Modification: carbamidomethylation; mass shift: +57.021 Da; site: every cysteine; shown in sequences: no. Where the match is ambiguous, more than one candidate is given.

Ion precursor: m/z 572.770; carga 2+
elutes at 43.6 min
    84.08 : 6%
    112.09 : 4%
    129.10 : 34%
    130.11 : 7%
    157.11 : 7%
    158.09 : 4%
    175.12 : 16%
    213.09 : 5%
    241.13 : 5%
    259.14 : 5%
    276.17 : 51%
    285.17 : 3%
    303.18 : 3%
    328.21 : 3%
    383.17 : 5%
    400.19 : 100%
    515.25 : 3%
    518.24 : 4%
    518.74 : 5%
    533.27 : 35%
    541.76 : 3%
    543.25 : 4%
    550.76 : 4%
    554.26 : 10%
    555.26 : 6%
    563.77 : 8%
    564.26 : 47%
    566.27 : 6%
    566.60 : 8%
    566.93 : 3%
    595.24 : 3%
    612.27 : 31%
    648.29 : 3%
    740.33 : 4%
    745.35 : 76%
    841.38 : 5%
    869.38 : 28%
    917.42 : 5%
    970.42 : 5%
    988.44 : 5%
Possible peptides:
1. RQDPDQETR | 0.99
Calculated mass: 1143.5269 Da | Neutral mass: 1143.525 Da | Residues the ladder does not order: P4-D5
Peak annotations: y1-H2O (157.11), y1-NH3 (158.09), y1 (175.12), internal-DP (213.09), y2-NH3 (259.14), y2 (276.17), b2 (285.17), b3-NH3 (383.17), b3 (400.19), y4-H2O (515.25), y4 (533.27), p-H2O^2+ (563.77), p-NH3^2+ (564.26), b5-NH3 (595.24), b5 (612.27), b6 (740.33), y6 (745.35), a7 (841.38), b7 (869.38), b8 (970.42), y8 (988.44)

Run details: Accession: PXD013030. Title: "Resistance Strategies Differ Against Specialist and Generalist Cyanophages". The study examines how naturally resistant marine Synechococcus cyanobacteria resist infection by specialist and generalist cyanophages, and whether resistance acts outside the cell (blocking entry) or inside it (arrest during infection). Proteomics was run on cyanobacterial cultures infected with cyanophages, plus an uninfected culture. Recorded for this sample: organism: Synechococcus; treatment: cyanophage infection. The protein sample was treated with trypsin for digestion. Mass spectrometer Q Exactive, fragmentation HCD.